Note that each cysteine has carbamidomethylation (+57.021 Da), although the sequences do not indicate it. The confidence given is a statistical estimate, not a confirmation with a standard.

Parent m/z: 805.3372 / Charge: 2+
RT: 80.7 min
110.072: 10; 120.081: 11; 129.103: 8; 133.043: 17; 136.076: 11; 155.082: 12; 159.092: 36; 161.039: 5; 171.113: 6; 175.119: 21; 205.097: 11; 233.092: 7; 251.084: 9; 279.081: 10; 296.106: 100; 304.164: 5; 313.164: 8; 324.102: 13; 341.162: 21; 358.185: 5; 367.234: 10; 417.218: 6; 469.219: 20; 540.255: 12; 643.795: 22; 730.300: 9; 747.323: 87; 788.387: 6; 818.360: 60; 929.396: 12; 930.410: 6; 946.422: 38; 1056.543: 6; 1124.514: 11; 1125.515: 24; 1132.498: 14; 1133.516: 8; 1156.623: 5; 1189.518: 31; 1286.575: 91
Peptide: CYPGWQAPWCER (99%)
Mods: only the fixed ones | Elemental formula: C72H96N20O19S2 | Precursor mass error: -0.2 ppm | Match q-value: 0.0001 | Source protein: Hyaluronidase-1 (HYAL1, Q12794) | Location: 420-431 | Taxon: Homo sapiens
Peak identities:
110.072: 10 unknown; 120.081: 11 unknown; 129.103: 8 unknown; 133.043: 17 a1; 136.076: 11 imm. Y; 155.082: 12 PG internal; 159.092: 36 imm. W; 161.039: 5 unknown; 171.113: 6 unknown; 175.119: 21 y1; 205.097: 11 unknown; 233.092: 7 unknown; 251.084: 9 unknown; 279.081: 10 unknown; 296.106: 100 a2; 304.164: 5 y2; 313.164: 8 unknown; 324.102: 13 b2; 341.162: 21 PGW internal; 358.185: 5 unknown; 367.234: 10 unknown; 417.218: 6 unknown; 469.219: 20 PGWQ internal; 540.255: 12 PGWQA internal; 643.795: 22 y10^2; 730.300: 9 y5-17; 747.323: 87 y5; 788.387: 6 unknown; 818.360: 60 y6; 929.396: 12 y7-17; 930.410: 6 unknown; 946.422: 38 y7; 1056.543: 6 unknown; 1124.514: 11 unknown; 1125.515: 24 unknown; 1132.498: 14 y8; 1133.516: 8 unknown; 1156.623: 5 unknown; 1189.518: 31 y9; 1286.575: 91 y10

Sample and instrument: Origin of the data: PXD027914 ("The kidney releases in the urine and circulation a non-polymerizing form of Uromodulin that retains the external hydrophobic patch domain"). Taxonomy: Homo sapiens. The study asks whether a non-polymerizing form of uromodulin that keeps the external hydrophobic patch (THP+EHP) exists in urine and serum. Uromodulin was immunoprecipitated from human urine (after removing polymerizing THP) or from serum and digested with trypsin or chymotrypsin to map its C terminus by LC-MS/MS with different fragmentation modes. Sample details: material: urine; method: Orbitrap Exploris 480, FAIMS 3 compensation voltages, 180 min gradient. The proteins had been digested by trypsin. Fragmentation by HCD.